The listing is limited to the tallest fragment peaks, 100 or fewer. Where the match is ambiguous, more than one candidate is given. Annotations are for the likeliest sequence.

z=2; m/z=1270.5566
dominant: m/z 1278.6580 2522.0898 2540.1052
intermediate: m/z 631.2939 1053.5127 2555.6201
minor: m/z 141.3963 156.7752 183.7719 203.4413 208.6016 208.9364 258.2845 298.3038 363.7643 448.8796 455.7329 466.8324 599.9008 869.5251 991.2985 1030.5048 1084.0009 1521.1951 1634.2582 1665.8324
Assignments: y5 (631.29), y9 (1053.51), y11 (1278.66), y19^2 (1084.00), b8 (991.30), precursor (2540.11)
Leading candidate: EDEEEEDDVATPKPPVEPEEEK [tentative]
Measured neutral mass: 2539.099 Da

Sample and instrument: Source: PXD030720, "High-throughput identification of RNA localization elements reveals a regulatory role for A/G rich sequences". The sample material stems from Mus musculus. Conditions of this sample: material: RNA pull-down eluate from differentiated neuronal cell lysate; extract: desthiobiotinylated RNA affinity purification. Protease for the digest: trypsin. Acquired on Q Exactive HF. Processing: isotope clusters collapsed and converted to charge 1; other peaks left as measured.